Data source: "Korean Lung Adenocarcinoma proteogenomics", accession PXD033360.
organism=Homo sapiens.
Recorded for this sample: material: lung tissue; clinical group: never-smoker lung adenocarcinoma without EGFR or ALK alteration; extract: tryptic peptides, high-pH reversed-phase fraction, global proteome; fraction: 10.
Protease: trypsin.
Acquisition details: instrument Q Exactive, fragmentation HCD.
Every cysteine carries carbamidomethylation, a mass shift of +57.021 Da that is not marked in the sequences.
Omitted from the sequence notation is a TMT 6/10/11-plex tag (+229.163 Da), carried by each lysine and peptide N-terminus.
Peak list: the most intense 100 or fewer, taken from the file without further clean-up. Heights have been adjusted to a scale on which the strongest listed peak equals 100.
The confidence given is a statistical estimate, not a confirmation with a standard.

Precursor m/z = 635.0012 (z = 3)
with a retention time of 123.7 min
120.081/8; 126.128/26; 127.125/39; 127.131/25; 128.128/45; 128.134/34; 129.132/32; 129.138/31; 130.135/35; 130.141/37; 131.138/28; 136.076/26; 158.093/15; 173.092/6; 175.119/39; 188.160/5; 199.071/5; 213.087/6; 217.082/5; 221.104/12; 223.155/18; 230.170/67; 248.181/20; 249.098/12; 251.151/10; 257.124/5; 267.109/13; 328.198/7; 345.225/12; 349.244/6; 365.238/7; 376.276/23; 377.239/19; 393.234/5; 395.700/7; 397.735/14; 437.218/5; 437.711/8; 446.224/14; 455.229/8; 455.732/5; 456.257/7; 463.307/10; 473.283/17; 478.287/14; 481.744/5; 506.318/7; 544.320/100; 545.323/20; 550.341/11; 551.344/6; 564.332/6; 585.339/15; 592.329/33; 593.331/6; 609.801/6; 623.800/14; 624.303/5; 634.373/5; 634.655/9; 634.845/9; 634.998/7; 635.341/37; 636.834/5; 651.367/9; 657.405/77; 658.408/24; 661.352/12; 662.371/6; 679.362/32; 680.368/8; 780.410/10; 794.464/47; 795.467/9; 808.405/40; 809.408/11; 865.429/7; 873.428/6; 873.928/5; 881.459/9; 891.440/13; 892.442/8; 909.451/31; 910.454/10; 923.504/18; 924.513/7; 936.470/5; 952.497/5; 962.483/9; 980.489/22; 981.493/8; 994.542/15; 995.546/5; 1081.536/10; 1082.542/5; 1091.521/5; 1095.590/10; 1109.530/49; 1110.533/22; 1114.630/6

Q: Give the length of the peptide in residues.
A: Peptide length = 15 residues.

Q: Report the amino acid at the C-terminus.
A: That is arginine (R).

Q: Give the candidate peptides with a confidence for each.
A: FTNSETAEHIAQGLR
How sure: 0.99

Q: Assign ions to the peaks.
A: imm. F (120.08); tag reporter (126.13); tag reporter (127.13); tag reporter (127.13); tag reporter (128.13); tag reporter (128.13); tag reporter (129.13); tag reporter (129.14); tag reporter (130.14); tag reporter (130.14); tag reporter (131.14); y1-NH3+ (158.09); internal TA (173.09); y1+ (175.12); internal SE-H2O (199.07); internal SE (217.08); internal HI-CO (223.16); whole tag (230.17); internal EH-H2O (249.10); internal HI (251.15); internal AQG (257.12); internal EH (267.11); y3-NH3+ (328.20); y3+ (345.23); a1+ (349.24); b1+ (377.24); y7++ (397.74); y4-NH3+ (456.26); y4+ (473.28); b2+ (478.29); y5+ (544.32); y5+ isotope (545.32); a3+ (564.33); b3+ (592.33); b3+ isotope (593.33); b9++ (623.80); b9++ isotope (624.30); precursor+++ (635.00); a4+ (651.37); y6+ (657.41); y6+ isotope (658.41); b4-H2O+ (661.35); b4+ (679.36); b4+ isotope (680.37); a5+ (780.41); y7+ (794.46); y7+ isotope (795.47); b5+ (808.41); b5+ isotope (809.41); a6+ (881.46); b6-H2O+ (891.44); b6-H2O+ isotope (892.44); b6+ (909.45); b6+ isotope (910.45); y8+ (923.50); y8+ isotope (924.51); a7+ (952.50); b7-H2O+ (962.48); b7+ (980.49); b7+ isotope (981.49); y9+ (994.54); y9+ isotope (995.55); a8+ (1081.54); a8+ isotope (1082.54); b8-H2O+ (1091.52); y10+ (1095.59); b8+ (1109.53); b8+ isotope (1110.53)

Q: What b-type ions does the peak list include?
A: b1, b2, b3, b4, b5, b6, b7, b8 and b9.

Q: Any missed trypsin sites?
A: No missed sites.

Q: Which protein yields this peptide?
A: Tyrosine-protein kinase BTK (BTK, Q06187), residues 601 to 615.